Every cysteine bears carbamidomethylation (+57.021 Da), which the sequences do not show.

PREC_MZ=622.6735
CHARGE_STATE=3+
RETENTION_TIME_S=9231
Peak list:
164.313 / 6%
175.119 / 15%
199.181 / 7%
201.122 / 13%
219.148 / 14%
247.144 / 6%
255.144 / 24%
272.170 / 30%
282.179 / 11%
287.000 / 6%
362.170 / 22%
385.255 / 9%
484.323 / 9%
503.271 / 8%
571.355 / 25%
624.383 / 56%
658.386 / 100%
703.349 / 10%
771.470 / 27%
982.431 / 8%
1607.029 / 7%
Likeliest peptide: VFDISSFADLLSSVLPR
Reliability: 99%
Formula: C86H136N20O26
Calculated mass: 1864.9935 Da
Error: +2.8 ppm
Protein's organism: Homo sapiens
Order not fixed by the main ion series: V1-F2, I4-L10
Interpreted peaks: 658.386 y6, 272.170 y2, 771.470 y7, 571.355 y5, 255.144 y2-NH3, 362.170 b3, 175.119 y1, 219.148 a2, 201.122 int IS, 385.255 y3, 484.323 y4, 247.144 b2

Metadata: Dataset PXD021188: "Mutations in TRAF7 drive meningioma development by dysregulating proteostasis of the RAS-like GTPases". This sample is of Homo sapiens origin. Sample conditions: material: primary meningeal cells; extract: tryptic digest, total proteome. Protein digestion was performed with trypsin. Spectra from Q Exactive HF.